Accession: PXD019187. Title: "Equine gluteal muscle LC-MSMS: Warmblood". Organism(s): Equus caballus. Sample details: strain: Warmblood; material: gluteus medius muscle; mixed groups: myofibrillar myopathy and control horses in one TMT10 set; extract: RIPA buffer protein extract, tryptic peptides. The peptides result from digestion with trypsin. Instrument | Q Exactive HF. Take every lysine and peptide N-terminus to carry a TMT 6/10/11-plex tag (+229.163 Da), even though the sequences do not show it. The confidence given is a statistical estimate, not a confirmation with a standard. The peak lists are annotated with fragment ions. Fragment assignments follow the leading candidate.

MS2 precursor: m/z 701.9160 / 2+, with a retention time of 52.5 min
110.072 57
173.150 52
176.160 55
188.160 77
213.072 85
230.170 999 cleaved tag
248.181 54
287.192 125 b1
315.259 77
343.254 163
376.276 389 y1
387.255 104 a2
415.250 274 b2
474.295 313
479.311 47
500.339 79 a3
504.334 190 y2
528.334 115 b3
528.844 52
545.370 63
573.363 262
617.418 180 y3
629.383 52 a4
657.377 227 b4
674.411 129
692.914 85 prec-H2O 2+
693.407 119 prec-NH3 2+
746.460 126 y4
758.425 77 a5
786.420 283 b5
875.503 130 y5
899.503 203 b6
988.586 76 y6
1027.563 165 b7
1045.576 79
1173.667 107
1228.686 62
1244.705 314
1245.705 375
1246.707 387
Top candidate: GQLEELQK
Probability: 99%
Modified residues: only the fixed ones | Elemental formula: C56[13C]8H109N13[15N]2O19 | Theoretical neutral mass: 1401.8233 Da | Precursor error: -4.2 ppm | Backbone bonds with an ion: 7 of 7 | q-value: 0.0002 | Protein: Spectrin alpha, erythrocytic 1 (SPTA1, F6ZK25) | Position in protein: 1571-1578 | Observed mass: 1401.817 Da